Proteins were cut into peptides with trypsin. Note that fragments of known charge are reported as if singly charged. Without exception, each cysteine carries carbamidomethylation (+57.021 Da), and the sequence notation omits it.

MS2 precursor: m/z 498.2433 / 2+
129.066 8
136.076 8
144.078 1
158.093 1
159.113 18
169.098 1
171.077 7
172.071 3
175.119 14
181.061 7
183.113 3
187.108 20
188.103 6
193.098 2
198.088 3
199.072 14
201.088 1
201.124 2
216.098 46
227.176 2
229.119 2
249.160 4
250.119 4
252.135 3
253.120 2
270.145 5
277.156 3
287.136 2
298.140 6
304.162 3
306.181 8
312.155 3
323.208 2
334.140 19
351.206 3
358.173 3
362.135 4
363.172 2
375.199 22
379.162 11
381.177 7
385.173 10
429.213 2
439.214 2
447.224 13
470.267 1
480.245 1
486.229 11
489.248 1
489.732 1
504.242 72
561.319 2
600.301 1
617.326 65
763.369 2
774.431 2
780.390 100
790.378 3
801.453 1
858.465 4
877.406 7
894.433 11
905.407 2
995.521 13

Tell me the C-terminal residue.
Arginine (R)

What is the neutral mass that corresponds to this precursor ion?
M = (m/z − 1.00728) × 2 = 994.472 Da.

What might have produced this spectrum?
TNYLEAER
Confidence in the match: 99%

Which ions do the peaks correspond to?
175.119: y1; 304.162: y2; 375.199: y3; 504.242: y4; 617.326: y5; 780.390: y6; 894.433: y7; 216.098: b2; 379.162: b3; 158.093: y1-17; 287.136: y2-17; 358.173: y3-17; 486.229: y4-18; 600.301: y5-17; 763.369: y6-17; 877.406: y7-17; 198.088: b2-18; 199.072: b2-17; 362.135: b3-17; 188.103: a2; 489.732: precursor-17^2; 201.088: internal EA; 249.160: internal YL-28; 277.156: internal YL; 136.076: Y immonium

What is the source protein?
Carboxylic ester hydrolase (LOC113497045, A0A7E5VVH3, Trichoplusia ni), residues 366 to 373.

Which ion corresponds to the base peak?
At m/z 780.390: y6, corresponding to the last 6 residues (YLEAER), charge 1+.

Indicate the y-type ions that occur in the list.
y1, y2, y3, y4, y5, y6 and y7.